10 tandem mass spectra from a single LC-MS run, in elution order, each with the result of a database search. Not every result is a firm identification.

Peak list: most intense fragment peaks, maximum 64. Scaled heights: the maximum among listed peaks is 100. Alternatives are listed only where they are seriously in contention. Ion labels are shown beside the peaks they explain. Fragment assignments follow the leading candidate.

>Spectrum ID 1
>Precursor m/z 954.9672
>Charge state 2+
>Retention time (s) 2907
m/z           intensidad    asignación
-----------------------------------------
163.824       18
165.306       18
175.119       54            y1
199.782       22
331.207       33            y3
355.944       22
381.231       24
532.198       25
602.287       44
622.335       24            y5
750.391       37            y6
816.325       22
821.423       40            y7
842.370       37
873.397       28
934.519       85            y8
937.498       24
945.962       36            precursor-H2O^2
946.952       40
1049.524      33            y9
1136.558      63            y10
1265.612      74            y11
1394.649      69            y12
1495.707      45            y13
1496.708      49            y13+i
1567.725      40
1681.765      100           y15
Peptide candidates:
- KVDATEESDLAQQYGVR	very high
PTMs: none
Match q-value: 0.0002

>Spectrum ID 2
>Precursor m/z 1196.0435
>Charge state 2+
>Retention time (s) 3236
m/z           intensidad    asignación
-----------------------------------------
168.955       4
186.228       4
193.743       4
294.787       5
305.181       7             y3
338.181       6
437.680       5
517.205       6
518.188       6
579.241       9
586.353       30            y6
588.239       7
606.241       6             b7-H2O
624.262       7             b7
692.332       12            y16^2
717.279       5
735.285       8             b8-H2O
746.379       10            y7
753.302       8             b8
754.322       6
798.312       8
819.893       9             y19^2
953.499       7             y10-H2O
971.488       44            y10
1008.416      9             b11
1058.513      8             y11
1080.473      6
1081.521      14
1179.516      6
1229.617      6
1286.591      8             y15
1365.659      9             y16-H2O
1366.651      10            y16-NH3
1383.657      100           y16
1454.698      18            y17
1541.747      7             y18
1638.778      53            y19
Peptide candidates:
- SSSSFGAEPSAPGGGGSPGAC[+57.0215]PALGTK	high
PTMs: carbamidomethylation on C21
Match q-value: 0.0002

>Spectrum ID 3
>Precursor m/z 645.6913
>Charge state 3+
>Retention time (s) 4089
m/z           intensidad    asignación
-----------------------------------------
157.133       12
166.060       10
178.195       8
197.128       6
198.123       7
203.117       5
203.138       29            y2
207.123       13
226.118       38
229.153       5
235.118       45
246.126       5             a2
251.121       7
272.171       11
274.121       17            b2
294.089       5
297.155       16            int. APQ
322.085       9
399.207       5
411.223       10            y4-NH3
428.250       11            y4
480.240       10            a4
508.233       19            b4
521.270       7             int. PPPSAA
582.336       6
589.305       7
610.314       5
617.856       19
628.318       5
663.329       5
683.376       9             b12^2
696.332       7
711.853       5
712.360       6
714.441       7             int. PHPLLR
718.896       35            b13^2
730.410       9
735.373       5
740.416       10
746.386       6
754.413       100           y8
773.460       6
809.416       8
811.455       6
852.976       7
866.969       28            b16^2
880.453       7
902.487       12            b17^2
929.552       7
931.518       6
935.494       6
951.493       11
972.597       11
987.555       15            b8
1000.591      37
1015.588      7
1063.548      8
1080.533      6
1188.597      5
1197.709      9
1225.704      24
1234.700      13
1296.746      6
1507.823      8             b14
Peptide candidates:
- LC[+57.0215]PHPLLRPPPSAAPQAI	very high
PTMs: carbamidomethylation on C2
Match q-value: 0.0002

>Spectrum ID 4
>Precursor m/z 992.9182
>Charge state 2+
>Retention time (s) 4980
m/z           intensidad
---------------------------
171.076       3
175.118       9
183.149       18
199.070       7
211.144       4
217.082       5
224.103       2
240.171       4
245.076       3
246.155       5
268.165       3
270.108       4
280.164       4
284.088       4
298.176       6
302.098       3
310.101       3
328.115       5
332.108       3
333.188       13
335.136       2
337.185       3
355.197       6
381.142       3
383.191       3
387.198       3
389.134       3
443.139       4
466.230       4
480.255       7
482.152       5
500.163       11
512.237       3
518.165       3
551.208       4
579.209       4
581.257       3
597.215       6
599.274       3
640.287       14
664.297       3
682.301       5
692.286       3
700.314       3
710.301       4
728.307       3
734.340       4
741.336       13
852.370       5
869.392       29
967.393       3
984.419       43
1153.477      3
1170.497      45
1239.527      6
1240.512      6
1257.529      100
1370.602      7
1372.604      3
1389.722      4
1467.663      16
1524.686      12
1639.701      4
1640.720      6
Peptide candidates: no peptide assigned

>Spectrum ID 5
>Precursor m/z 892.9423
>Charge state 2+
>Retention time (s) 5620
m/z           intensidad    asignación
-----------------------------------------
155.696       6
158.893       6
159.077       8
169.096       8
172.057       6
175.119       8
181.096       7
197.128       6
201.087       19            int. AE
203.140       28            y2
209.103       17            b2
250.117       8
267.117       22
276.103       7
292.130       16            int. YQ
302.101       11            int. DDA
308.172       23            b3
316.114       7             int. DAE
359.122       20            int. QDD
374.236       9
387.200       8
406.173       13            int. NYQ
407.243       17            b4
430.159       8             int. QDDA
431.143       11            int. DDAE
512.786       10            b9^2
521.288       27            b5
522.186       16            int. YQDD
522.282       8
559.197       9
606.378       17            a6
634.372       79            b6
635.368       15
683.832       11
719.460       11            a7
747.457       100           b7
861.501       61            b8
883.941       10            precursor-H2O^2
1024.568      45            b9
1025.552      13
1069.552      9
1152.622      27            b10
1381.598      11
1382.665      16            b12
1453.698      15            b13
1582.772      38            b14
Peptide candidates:
- HAVVNLINYQDDAELA	very high
PTMs: none
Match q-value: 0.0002

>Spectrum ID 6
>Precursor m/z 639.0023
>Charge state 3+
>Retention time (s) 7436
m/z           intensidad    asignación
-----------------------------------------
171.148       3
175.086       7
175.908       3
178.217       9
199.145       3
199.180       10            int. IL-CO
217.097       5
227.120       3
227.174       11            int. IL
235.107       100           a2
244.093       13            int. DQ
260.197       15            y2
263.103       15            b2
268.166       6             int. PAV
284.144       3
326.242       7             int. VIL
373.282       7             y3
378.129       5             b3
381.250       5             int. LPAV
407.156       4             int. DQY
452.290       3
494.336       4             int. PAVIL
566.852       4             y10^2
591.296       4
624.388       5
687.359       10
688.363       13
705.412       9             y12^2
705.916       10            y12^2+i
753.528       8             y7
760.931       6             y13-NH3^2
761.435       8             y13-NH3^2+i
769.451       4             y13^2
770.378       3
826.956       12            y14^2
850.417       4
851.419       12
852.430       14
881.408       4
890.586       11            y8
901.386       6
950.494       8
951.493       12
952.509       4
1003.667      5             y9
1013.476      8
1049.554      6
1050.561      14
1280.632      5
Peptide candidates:
- DFDQYNELHLPAVILK	very high
PTMs: none
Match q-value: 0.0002

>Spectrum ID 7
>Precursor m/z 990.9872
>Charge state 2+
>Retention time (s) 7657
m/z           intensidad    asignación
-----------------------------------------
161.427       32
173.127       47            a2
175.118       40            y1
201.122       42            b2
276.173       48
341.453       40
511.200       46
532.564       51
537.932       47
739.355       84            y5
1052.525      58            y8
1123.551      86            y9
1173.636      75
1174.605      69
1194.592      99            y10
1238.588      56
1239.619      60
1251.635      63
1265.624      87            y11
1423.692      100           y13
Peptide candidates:
- SLLDEGTAAAEALQLC[+57.0215]YR	high
PTMs: carbamidomethylation on C16
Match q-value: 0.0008

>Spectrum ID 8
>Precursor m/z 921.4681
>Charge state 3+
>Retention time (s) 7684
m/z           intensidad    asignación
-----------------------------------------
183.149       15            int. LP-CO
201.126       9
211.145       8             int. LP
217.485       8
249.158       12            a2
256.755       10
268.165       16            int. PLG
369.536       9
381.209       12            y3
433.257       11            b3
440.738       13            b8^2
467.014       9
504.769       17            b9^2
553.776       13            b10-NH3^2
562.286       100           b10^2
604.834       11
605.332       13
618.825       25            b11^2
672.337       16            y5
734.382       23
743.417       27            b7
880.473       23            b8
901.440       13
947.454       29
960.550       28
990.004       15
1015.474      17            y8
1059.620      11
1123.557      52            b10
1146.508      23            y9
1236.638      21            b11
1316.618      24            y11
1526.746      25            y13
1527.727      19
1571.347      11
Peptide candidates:
- YIRPGGVHQDLPLGLMDDIYQFSK	high
PTMs: none
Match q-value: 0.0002

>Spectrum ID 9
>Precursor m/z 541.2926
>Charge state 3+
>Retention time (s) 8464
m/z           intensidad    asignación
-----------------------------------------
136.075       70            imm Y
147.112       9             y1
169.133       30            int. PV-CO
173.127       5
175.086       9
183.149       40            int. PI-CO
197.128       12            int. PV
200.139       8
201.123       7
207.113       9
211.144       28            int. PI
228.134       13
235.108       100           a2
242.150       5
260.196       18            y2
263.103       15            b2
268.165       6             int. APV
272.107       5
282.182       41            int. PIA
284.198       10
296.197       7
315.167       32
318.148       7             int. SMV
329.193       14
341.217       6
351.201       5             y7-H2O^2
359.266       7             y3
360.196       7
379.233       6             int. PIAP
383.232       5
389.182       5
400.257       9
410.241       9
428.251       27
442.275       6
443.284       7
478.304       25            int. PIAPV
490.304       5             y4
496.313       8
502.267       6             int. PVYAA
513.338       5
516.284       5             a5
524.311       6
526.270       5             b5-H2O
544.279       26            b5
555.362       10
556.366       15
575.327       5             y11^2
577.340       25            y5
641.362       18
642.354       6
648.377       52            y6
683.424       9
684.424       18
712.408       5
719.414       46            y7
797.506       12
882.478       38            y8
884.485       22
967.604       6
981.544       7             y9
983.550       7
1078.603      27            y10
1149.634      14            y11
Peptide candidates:
- DFPIAPVYAASMVLK	very high
PTMs: none
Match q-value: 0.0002

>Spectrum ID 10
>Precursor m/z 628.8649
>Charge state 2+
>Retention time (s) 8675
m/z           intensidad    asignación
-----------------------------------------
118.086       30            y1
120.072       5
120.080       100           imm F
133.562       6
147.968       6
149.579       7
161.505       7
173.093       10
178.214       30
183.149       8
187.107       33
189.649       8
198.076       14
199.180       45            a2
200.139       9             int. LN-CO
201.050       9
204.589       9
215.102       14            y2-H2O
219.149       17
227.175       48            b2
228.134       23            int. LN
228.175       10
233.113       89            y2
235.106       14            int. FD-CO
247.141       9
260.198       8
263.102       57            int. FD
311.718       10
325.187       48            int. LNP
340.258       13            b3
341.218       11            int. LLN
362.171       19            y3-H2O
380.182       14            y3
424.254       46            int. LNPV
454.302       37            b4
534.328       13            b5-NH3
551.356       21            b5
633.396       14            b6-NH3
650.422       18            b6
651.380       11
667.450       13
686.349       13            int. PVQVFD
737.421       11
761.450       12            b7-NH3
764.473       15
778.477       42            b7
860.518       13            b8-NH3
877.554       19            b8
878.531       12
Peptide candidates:
- ILLNPVQVFDV	very high
PTMs: none
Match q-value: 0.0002

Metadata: The sample was obtained from Homo sapiens. Sample conditions: material: retinal pigment epithelium, organelle-enriched fraction; clinical group: early AMD (Minnesota Grading System stage 2). Proteins were subjected to digestion with trypsin. Mass spectrometer used: Orbitrap Fusion Lumos.